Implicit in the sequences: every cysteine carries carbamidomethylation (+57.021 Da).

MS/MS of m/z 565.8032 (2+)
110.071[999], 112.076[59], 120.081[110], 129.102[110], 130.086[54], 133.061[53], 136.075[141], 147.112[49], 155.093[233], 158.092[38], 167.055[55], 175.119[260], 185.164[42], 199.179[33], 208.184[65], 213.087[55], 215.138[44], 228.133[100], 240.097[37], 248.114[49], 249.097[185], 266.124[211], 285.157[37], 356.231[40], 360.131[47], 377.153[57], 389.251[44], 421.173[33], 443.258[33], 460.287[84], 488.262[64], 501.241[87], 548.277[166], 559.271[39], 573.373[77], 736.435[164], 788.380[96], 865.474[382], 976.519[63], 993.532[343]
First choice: HQEYLATLR (99%)
Chemical formula: C50H79N15O15; Matched intensity: 68%; Cleavages seen: 7 of 8; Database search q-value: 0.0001; Residues the ladder does not order: T7-L8
Ions assigned: Imm-H 110.071 | Imm-Y 136.075 | y1-NH3 158.092 | y1 175.119 | internal TL 215.138 | b2-H2O 248.114 | b2-NH3 249.097 | b2 266.124 | b3-H2O 377.153 | y3 389.251 | internal QEY 421.173 | y4-NH3 443.258 | y4 460.287 | y8-H2O^2 488.262 | y5 573.373 | y6 736.435 | y7 865.474 | y8-NH3 976.519 | y8 993.532

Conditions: The sample was digested using trypsin. Note that the data were acquired on Q Exactive with HCD fragmentation.